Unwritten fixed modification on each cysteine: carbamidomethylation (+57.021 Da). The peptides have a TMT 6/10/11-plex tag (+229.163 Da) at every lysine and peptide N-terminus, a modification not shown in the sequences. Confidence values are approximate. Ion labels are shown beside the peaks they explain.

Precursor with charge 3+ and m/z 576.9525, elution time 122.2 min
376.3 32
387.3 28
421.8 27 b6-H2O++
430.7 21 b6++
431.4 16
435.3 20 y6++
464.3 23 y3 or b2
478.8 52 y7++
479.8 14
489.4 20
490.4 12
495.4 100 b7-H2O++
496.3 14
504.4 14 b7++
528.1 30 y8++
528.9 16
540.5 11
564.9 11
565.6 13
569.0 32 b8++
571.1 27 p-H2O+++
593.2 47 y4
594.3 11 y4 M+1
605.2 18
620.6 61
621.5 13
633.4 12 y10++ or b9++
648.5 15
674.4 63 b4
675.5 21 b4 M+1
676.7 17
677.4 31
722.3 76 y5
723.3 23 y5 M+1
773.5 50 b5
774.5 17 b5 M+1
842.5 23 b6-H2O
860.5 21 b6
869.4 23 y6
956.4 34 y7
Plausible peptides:
1) YAPIVSFEECER (secure, 99%)
Elemental formula: C74[13C]4H118N17[15N]O24S
Calculated mass: 1727.8392 Da
Precursor error: -2.0 ppm
Bonds covered: 5 of 11
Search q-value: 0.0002
Protein match: Uveal autoantigen with coiled-coil domains and ankyrin repeats (UACA, Q9BZF9)
Position in protein: 985-996
Taxon: Homo sapiens

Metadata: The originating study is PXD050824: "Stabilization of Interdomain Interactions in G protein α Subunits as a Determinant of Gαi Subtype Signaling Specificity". The biological material was derived from Homo sapiens. The proteins were cleaved with trypsin. For these measurements the instrument was Orbitrap Fusion and fragmentation was done by CID. Expect fragment mass errors of up to 0.5 m/z.